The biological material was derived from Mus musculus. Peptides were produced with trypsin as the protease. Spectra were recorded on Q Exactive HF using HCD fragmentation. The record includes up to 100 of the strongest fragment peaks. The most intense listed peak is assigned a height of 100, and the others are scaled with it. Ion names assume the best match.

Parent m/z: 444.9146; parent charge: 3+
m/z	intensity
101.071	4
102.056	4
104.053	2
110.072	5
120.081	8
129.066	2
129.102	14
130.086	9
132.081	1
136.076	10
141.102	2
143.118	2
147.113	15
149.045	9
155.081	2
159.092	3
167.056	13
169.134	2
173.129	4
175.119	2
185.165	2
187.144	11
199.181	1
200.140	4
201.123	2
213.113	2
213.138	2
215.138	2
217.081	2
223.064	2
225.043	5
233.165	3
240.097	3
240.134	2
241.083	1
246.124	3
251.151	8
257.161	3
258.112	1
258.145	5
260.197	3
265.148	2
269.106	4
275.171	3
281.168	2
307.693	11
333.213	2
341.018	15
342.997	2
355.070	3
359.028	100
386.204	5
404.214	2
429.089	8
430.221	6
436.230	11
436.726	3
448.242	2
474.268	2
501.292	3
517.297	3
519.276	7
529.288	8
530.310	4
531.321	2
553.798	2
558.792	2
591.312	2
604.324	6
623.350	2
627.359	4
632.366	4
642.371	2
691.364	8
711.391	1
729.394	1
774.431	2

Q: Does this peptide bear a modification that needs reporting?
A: No, nothing to report.

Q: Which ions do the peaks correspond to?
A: 147.113: y(1)+; 275.171: y(2)+; 404.214: y(3)+; 517.297: y(4)+; 604.324: y(5)+; 691.364: y(6)+; 530.310: y(9)++; 623.350: y(10)++; 430.221: b(3)+; 529.288: b(4)+; 265.148: b(4)++; 642.371: b(5)+; 729.394: b(6)+; 129.102: y(1)-H2O+; 130.086: y(1)-NH3+; 257.161: y(2)-H2O+; 258.145: y(2)-NH3+; 386.204: y(3)-H2O+; 711.391: b(6)-H2O+; 246.124: a(2)+; 501.292: a(4)+; 101.071: imm. Q; 102.056: imm. E; 159.092: imm. W

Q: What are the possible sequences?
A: SWRVISSIEQK
Reliability: 0.99

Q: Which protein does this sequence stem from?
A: 14-3-3 protein eta (Ywhah, P68510), residues 59 to 69 (shared; other genes: 2).

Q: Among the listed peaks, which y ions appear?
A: y1, y2, y3, y4, y5, y6, y9 and y10.